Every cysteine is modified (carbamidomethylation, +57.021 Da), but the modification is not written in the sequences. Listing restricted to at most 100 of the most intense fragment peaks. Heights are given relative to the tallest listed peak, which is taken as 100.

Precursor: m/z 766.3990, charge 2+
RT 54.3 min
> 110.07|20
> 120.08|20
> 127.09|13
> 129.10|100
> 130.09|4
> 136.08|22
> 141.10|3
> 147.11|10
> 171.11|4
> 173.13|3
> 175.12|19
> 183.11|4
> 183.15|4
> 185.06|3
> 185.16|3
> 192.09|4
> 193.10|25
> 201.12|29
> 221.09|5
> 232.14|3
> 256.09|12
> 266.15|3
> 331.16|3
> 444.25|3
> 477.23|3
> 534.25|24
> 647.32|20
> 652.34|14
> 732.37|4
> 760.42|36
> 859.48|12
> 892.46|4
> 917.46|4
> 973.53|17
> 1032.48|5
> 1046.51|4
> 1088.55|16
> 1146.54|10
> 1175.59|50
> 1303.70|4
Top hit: DIKSDNVLLGMNGR
Confidence in the match: 99%
Lower-ranked matches: none
PTMs: none; Calculated mass: 1530.7824 Da; Mass error: +0.7 ppm; Bond coverage: 11 of 13; Protein match: non-specific serine/threonine protein kinase (DPMN_004239, A0A9D4MPZ4); Position in protein: 332-345
Peak labels: 175.12 is y1, 232.14 is y2, 477.23 is y4, 534.25 is y5, 647.32 is y6, 760.42 is y7, 859.48 is y8, 973.53 is y9, 1088.55 is y10, 1175.59 is y11, 1303.70 is y12, 652.34 is y12++, 444.25 is b4, 201.12 is a2, 171.11 is internal LG, 331.16 is internal KSD

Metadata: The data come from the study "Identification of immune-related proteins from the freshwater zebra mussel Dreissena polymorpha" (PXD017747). Sample organism: Dreissena polymorpha. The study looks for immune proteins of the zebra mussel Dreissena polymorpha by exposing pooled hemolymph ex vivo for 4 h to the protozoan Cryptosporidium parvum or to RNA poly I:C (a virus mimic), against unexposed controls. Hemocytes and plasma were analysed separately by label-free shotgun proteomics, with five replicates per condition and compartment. Proteolysis: trypsin. Source instrument: Q Exactive HF.